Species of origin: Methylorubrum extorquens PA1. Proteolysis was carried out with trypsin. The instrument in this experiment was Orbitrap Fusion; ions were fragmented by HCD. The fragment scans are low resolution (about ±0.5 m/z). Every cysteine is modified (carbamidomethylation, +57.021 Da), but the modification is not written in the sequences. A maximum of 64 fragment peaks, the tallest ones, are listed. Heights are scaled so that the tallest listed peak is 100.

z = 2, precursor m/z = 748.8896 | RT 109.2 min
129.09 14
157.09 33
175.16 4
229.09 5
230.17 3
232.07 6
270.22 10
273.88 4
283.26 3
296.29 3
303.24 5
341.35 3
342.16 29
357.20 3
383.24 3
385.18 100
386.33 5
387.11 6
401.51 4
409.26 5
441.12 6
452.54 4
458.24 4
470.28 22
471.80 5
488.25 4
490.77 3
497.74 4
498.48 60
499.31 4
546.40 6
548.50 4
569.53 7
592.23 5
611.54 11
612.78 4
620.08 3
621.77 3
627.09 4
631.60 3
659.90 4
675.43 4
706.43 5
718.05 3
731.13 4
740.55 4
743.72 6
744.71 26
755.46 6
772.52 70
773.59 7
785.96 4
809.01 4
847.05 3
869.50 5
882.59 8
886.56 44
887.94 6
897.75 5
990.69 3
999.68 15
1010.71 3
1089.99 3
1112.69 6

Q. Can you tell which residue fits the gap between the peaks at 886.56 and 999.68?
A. The spacing of 113.12 matches leucine or isoleucine (L/I), whose residue mass is 113.08.

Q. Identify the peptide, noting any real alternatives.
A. (carb)-LIDLLNPENEAGR
Confidence: 90%

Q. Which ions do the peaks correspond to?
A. 385.18 b3, 772.52 y7, 498.48 b4, 886.56 y8, 157.09 b1, 470.28 a4, 999.68 y9, 129.09 a1, 611.54 b5, 270.22 b2, 773.59 y7 M+1, 1112.69 y10, 755.46 y7-NH3, 546.40 y5, 869.50 y8-NH3, 303.24 y3, 386.33 b3 M+1, 175.16 y1, 499.31 b4 M+1, 675.43 y6, 357.20 a3

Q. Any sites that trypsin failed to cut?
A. There are none.